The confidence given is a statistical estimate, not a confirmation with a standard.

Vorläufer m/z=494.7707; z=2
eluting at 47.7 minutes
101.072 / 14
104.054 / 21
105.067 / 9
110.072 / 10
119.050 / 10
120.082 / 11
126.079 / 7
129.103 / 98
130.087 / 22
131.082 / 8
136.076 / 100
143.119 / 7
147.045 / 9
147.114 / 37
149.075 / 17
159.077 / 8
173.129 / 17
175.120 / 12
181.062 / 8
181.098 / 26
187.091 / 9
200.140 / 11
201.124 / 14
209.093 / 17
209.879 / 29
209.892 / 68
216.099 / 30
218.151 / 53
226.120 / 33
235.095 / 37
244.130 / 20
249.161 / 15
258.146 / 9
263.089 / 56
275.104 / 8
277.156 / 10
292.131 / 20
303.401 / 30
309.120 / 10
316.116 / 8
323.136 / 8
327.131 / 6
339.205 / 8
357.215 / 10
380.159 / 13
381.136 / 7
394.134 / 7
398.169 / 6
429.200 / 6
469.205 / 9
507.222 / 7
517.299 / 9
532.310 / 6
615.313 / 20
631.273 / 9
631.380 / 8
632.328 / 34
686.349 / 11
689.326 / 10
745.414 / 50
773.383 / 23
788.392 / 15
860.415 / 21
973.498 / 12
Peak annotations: y1 +K = 147.114; y2 +A = 218.151; y5 +EAV = 517.299; y6 +D = 632.328; y7 +I = 745.414; b2 +DK = 244.130; b3 +I = 357.215; y1-H2O = 129.103; y1-NH3 = 130.087; y2-H2O = 200.140; y2-NH3 = 201.124; b2-H2O = 226.120; b3-H2O = 339.205; int DEA = 316.116; int IDEA = 429.200
Best hit: DKIDEAVAK
Est. probability: 0.99
Calculated monoisotopic mass: 987.5237 Da; Precursor error: +3.2 ppm; Backbone bonds with an ion: 5 of 8; Neutral mass: 987.527 Da; Residues whose order the peaks leave open: D1-K2, E5-V7

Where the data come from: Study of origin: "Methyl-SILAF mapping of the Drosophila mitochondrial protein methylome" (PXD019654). Sample origin: Drosophila melanogaster. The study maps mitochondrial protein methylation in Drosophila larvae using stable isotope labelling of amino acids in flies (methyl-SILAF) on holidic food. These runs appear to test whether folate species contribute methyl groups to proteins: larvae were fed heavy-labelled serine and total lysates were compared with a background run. Enzymatic digestion was performed using trypsin. MS2 fragmentation method: HCD.